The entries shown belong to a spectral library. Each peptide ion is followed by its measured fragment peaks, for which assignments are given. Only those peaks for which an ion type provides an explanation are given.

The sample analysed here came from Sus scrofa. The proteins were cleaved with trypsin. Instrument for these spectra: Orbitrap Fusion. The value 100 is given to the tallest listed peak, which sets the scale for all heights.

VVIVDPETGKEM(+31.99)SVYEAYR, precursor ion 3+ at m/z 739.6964
171.15,29 [a2]
175.12,10 [y1]
185.17,9 [internal VI-CO]
199.15,33 [b2]
213.16,6 [internal VI]
227.10,6 [internal PE]
312.23,12 [b3]
328.19,5 [internal IVD]
409.22,7 [y3]
538.27,5 [y4]
701.33,11 [y5]
733.34,19 [y12++]
837.39,8 [y14-H2O++]
846.39,100 [y14++]
887.44,6 [y7]
903.91,17 [y15++]
904.41,23 [y15++ 13C]
953.44,13 [y16++]
1009.99,16 [y17++]
1010.48,23 [y17++ 13C]
1050.47,10 [y8]
1179.51,19 [y9]
1307.61,5 [y10]
1364.63,13 [y11]
1465.67,10 [y12]
Conf.: 0.90

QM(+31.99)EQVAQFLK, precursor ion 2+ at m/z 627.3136
120.08,6 [imm F]
129.10,5 [y1-H2O]
130.09,6 [y1-NH3]
147.11,16 [y1]
240.10,7 [internal EQ-H2O]
258.11,9 [internal EQ]
260.20,12 [y2]
275.07,23 [b2-NH3]
292.10,8 [b2]
347.17,5 [internal AQF]
403.13,4 [b3-H2O]
404.11,14 [b3-NH3]
407.27,19 [y3]
421.14,12 [b3]
518.30,6 [y4-NH3]
531.19,4 [b4-H2O]
532.17,22 [b4-NH3]
535.32,14 [y4]
606.36,60 [y5]
618.31,100 [p-H2O++]
630.26,5 [b5-H2O]
631.24,14 [b5-NH3]
701.29,4 [b6-H2O]
702.28,5 [b6-NH3]
705.43,30 [y6]
816.46,8 [y7-NH3]
829.35,10 [b7-H2O]
833.49,11 [y7]
962.53,19 [y8]
976.42,8 [b8-H2O]
1089.50,4 [b9-H2O]
1125.56,5 [y9]
Conf.: 0.90

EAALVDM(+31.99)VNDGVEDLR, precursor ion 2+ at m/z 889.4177
157.13,3 [internal AL-CO]
175.12,5 [y1]
185.13,3 [internal AL]
201.09,6 [b2]
254.11,10 [b3-H2O]
272.12,26 [b3]
288.20,22 [y2]
357.21,9 [a4]
367.20,12 [b4-H2O]
378.13,5 [internal VDM(+31.99)]
385.21,20 [b4]
403.23,6 [y3]
456.28,5 [a5]
466.27,5 [b5-H2O]
484.28,6 [b5]
532.27,13 [y4]
688.36,27 [y6]
744.32,3 [b7-H2O]
753.86,3 [y13++]
762.33,4 [b7]
803.39,12 [y7]
917.43,39 [y8]
1016.50,20 [y9]
1179.53,19 [y10]
1276.55,4 [y11-H2O]
1277.53,6 [y11-NH3]
1294.56,100 [y11]
1393.62,53 [y12]
1506.71,9 [y13]
Conf.: 0.90